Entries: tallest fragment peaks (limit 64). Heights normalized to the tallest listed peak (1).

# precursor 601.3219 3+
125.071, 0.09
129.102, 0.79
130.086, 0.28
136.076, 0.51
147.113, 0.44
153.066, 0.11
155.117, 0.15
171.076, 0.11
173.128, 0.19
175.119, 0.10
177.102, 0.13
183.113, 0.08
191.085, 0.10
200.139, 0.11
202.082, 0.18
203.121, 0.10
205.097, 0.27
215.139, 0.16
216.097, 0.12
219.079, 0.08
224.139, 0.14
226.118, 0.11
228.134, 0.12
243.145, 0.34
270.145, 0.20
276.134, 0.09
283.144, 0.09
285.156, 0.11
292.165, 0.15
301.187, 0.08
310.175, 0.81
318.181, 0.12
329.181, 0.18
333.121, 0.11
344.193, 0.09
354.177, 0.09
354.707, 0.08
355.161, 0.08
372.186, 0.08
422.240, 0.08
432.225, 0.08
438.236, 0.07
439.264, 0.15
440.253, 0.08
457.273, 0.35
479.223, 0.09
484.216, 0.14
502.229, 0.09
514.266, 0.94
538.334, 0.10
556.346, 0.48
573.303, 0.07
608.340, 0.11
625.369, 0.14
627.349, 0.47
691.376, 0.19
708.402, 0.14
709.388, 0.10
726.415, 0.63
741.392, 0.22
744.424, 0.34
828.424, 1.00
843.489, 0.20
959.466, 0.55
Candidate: KNTLVSTVMSNLGFYK
P(correct): 0.99
Lower-ranked matches: none found
Calculated monoisotopic mass: 1800.9444 Da
Bonds covered: 12 of 15
Order taken from the database: K1-N2, S6-T7, G13-F14
Matched peaks: y1+ at 147.113, y2+ at 310.175, y4+ at 514.266, y5+ at 627.349, y6+ at 741.392, y7+ at 828.424, y8+ at 959.466, b2+ at 243.145, b3+ at 344.193, b4+ at 457.273, b5+ at 556.346, b7+ at 744.424, b8+ at 843.489, y1-H2O+ at 129.102, y1-NH3+ at 130.086, y2-H2O+ at 292.165, b2-NH3+ at 226.118, b4-H2O+ at 439.264, b4-NH3+ at 440.253, b5-H2O+ at 538.334, b6-H2O+ at 625.369, b7-H2O+ at 726.415, int(GF-CO) at 177.102, int(MS-CO) at 191.085, int(NL-CO) at 200.139, int(SN) at 202.082, int(GF) at 205.097, int(TL) at 215.139, int(NT) at 216.097, int(MS) at 219.079, int(NL) at 228.134, int(NLG) at 285.156, int(LGF) at 318.181, int(NTL) at 329.181, int(MSN) at 333.121, int(SNLG) at 372.186, int(NLGF) at 432.225, imm(Y) at 136.076

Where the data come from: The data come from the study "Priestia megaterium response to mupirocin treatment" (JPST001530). The sample is from Priestia megaterium NBRC 15308 = ATCC 14581. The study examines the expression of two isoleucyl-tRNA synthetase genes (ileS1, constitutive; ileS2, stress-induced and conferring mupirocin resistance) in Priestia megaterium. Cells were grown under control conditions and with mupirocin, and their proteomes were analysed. Digestion: trypsin. The instrument used was Q Exactive.